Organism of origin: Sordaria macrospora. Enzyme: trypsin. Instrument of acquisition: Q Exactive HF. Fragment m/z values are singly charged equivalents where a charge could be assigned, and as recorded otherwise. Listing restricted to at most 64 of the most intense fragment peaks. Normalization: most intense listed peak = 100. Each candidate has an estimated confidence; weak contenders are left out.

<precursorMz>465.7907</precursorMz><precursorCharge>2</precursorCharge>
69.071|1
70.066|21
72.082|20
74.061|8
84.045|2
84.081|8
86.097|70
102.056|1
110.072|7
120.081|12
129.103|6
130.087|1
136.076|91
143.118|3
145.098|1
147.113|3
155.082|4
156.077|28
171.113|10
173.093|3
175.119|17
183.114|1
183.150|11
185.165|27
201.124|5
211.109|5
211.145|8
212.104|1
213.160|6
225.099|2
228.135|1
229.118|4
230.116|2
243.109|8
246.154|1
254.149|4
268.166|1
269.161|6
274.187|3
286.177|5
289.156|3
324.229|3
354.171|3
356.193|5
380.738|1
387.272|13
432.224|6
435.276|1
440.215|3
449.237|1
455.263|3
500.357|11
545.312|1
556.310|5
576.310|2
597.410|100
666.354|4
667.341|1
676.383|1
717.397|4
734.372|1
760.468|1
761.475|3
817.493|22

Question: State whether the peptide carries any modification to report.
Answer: None to report.

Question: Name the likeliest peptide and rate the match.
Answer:
- IGYPIIVR (confidence 99%)

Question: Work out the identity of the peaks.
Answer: 175.119 is y1 | 274.187 is y2 | 387.272 is y3 | 500.357 is y4 | 597.410 is y5 | 760.468 is y6 | 380.738 is y6++ | 817.493 is y7 | 171.113 is b2 | 143.118 is a2 | 183.150 is internal PI-CO | 185.165 is internal IV-CO | 211.145 is internal PI | 213.160 is internal IV | 324.229 is internal PII | 70.066 is immonium P | 72.082 is immonium V | 86.097 is immonium L/I | 136.076 is immonium Y

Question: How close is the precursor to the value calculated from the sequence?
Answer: The theoretical m/z is 465.7922, which gives an error of -3.2 ppm.

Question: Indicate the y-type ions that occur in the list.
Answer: y1, y2, y3, y4, y5, y6 and y7.

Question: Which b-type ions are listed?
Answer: b2.